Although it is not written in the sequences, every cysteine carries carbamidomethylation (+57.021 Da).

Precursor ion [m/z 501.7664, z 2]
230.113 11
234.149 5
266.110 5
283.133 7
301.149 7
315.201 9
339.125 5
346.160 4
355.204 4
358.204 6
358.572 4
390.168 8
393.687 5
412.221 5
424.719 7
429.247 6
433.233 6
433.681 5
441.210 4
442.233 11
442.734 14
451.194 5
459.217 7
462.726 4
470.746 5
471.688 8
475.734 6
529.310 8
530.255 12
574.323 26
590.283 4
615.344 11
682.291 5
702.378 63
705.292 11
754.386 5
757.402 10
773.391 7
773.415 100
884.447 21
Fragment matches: 315.201 = y3 +APK; 429.247 = y4 +N; 615.344 = y6 +SV; 702.378 = y7 +S; 773.415 = y8 +A; 230.113 = b2 +TQ; 301.149 = b3 +A; 412.221 = y4-NH3; 884.447 = y9-NH3; 442.233 = y9-H2O^2
Likeliest peptide: TQASSVNAPK [99%]
Formula: C41H71N13O16; Monoisotopic mass: 1001.5142 Da; Explained intensity: 53%; Bonds covered: 5 of 9; Protein match: Pyruvate dehydrogenase E1 component subunit alpha (pdhA, Q57D10); Taxon: Brucella abortus; Residues whose order the peaks leave open: T1-Q2, S5-V6, A8-K10

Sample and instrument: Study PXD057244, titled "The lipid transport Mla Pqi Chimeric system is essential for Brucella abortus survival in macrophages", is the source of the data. The sample is from Brucella abortus. The protease used was trypsin. Acquisition instrument: timsTOF Pro.